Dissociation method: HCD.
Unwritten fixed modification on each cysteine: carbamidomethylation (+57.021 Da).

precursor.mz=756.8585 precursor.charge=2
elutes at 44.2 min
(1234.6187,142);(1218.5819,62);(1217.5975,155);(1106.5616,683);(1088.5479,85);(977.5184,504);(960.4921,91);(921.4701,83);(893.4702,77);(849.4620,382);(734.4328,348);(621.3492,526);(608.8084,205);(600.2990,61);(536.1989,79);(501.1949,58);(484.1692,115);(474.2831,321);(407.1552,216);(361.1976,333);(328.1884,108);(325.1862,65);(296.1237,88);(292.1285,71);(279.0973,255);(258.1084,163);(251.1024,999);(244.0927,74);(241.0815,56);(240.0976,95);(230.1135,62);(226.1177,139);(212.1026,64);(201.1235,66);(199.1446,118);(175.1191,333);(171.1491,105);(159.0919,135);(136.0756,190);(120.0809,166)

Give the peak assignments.
175.1191	y1 +R
361.1976	y2 +W
474.2831	y3 +L
621.3492	y4 +F
734.4328	y5 +I
849.4620	y6 +D
977.5184	y7 +Q
1106.5616	y8 +E
1234.6187	y9 +Q
279.0973	b2 +DY
407.1552	b3 +Q
536.1989	b4 +E
960.4921	y7-17
1088.5479	y8-18
1217.5975	y9-17
608.8084	y9-18^2
251.1024	a2
230.1135	internal QE-28
240.0976	internal QE-18
244.0927	internal QD
258.1084	internal QE
292.1285	internal YQ
501.1949	internal QEQD
120.0809	F immonium
136.0756	Y immonium
159.0919	W immonium

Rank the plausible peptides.
1) DYQEQDIFLWR (confidence 99%)

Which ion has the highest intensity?
mz=251.1024; ion=a2; description=the first 2 residues (DY), charge 1+, minus CO

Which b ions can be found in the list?
b2, b3 and b4.